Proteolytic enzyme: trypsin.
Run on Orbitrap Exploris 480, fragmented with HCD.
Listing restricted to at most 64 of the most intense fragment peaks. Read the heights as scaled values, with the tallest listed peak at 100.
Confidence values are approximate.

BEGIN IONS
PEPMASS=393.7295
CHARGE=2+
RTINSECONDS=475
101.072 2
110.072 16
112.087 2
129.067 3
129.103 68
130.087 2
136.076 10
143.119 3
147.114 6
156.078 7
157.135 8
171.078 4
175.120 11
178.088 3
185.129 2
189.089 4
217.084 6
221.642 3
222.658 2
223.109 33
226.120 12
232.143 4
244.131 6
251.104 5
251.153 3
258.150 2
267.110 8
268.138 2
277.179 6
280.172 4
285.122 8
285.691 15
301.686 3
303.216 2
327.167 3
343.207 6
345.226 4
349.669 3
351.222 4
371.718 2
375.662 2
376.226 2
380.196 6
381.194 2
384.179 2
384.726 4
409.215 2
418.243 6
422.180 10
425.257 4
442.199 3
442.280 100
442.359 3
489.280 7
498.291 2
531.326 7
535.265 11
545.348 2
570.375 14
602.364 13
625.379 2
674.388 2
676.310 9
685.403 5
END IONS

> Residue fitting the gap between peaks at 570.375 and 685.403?
They sit 115.028 apart, and that matches aspartate (D) (residue mass 115.027).

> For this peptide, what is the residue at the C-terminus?
R (arginine).

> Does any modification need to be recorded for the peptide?
Negative.

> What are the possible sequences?
TDKPLGR - confident

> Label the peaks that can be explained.
442.280 y4; 285.691 y5++; 570.375 y5; 175.120 y1; 343.207 y6++; 277.179 y5-NH3++; 217.084 b2; 685.403 y6; 232.143 y2; 345.226 y3; 425.257 y4-NH3; 189.089 a2; 384.726 parent-H2O++; 221.642 y4++; 327.167 b3-H2O; 112.087 imm. R-NH3

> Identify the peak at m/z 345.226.
mz=345.226; ion=y3; description=the last 3 residues (LGR), charge 1+

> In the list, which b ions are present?
b2.

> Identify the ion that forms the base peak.
m/z 442.280 is due to y4, that is, the last 4 residues (PLGR), charge 1+.

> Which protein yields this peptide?
Large ribosomal subunit protein uL13 (rplM, A0A6N7IMW5, Desulfofundulus thermobenzoicus), residues 22 to 28 (other genes whose proteins hold it: 1).